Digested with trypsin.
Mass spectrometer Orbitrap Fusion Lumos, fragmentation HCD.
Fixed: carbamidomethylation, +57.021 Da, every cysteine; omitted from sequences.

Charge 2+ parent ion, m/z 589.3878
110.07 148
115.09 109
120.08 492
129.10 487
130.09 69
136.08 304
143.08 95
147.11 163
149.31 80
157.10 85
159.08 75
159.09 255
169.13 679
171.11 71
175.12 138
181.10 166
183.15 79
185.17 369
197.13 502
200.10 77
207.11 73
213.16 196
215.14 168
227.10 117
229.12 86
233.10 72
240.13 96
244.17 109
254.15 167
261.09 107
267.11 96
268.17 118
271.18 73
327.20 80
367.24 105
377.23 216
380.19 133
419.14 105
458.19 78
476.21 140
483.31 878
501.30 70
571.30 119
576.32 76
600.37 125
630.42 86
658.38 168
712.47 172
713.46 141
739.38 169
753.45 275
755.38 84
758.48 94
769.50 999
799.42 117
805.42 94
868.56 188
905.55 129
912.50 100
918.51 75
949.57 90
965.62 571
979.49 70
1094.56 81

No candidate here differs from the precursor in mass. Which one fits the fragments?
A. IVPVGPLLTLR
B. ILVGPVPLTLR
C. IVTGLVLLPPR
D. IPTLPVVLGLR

A

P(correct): 99%
Interpreted peaks: 175.12 y1, 185.17 a2, 213.16 b2, 254.15 internal-PVG, 268.17 internal-GPL, 271.18 y2-NH3, 367.24 internal-VGPL, 483.31 y9 2+, 712.47 y6, 769.50 y7, 868.56 y8, 965.62 y9
Probable co-eluting peptide: EHLPVYIIDLMVGHK, 3+, precursor 588.66. Ions: 147.11 y1, 267.11 b2, 380.19 b3, 571.30 y5, 576.32 b5, 739.38 b6, 799.42 y7, 912.50 y8